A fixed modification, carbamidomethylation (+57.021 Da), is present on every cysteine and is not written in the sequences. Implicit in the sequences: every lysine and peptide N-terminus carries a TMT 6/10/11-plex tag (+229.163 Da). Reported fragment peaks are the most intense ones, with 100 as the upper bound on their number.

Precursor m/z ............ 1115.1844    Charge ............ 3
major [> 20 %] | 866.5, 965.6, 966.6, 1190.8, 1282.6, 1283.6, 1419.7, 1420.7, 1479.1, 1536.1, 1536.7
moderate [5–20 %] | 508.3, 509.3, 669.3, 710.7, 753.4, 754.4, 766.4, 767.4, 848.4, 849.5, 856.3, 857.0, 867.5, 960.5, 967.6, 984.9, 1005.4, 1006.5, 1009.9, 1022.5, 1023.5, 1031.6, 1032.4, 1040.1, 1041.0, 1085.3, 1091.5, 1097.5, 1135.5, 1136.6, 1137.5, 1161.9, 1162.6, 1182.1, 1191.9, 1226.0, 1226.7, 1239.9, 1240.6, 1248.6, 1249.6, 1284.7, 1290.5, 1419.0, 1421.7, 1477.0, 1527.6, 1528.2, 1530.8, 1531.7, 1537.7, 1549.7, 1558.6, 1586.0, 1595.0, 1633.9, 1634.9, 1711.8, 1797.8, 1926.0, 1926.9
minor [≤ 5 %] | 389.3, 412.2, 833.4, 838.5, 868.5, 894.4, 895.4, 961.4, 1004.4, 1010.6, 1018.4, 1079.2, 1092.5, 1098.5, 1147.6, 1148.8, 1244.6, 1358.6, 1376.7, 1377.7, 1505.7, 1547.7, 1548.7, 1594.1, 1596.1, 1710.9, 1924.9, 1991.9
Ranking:
1) YDGSTIVPGEQGAEYQHFIQQ(+0.98)CTDDVR [0.80]
2) YDGSTIVPGEQGAEYQHFIQ(+0.98)QCTDDVR [0.10]
Protein's organism: Homo sapiens
Measured neutral mass: 3342.531 Da
Ions assigned (first sequence): {"389.3": "y3", "894.4": "y7", "1022.5": "y8", "1135.5": "y9", "1282.6": "y10", "1419.7": "y11", "710.7": "y11++", "1547.7": "y12", "1710.9": "y13", "1419.0": "y25++", "508.3": "b2", "753.4": "b5", "866.5": "b6", "965.6": "b7", "1248.6": "b10", "1376.7": "b11", "1633.9": "b14", "1924.9": "b16", "1031.6": "b17++", "1161.9": "b19++", "1226.0": "b20++", "1290.5": "b21++", "1536.1": "b25++", "1004.4": "y8-H2O", "1005.4": "y8-NH3", "1530.8": "y12-NH3", "848.4": "b6-H2O", "1358.6": "b11-H2O", "838.5": "a6", "984.9": "y16++ or y26+++", "754.4": "b5 M+1", "867.5": "b6 M+1", "966.6": "b7 M+1", "1006.5": "y8-NH3 M+1", "1023.5": "y8 M+1", "1136.6": "y9 M+1", "1249.6": "b10 M+1", "1283.6": "y10 M+1", "1377.7": "b11 M+1", "1531.7": "y12-NH3 M+1", "1548.7": "y12 M+1", "1634.9": "b14 M+1"}

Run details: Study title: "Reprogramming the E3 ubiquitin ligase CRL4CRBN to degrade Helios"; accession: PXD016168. Source species: Homo sapiens. The sample: run type: fraction series; strain: Jurkat; material: cells; health: T-cell acute lymphoblastic leukemia cell line; time: 4 hours; tmt channels: vehicle (DMSO) x3, ALV1 1 µM, ALV2 1 µM; fraction: 15. For digestion, trypsin was used. These are CID spectra acquired on Orbitrap Fusion Lumos. MS2 resolution: low (0.5 m/z tolerance).